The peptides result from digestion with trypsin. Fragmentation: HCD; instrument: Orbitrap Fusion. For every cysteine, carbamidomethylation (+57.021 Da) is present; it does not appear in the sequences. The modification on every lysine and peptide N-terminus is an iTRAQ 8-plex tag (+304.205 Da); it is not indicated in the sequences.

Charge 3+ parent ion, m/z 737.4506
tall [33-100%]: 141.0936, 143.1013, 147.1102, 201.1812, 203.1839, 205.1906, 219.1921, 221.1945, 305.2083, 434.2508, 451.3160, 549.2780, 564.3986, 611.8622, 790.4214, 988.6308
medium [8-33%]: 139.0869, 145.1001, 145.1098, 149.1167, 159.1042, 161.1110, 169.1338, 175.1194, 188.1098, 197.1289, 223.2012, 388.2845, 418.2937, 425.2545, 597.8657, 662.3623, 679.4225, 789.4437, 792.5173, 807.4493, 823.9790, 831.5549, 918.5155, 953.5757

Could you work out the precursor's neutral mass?
2209.330 Da, the result of (m/z minus 1.00728) times 3.

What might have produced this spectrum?
EDLQKPVLDLK
Probability: 99%
Other possibilities: none

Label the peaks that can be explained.
cleaved tag	305.2083
b1	434.2508
y1	451.3160
b2	549.2780
y2	564.3986
b5 2+	611.8622
b3	662.3623
y3	679.4225
b4	790.4214
y4	792.5173
b9 2+	823.9790
y6	988.6308

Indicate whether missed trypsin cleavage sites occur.
No, none.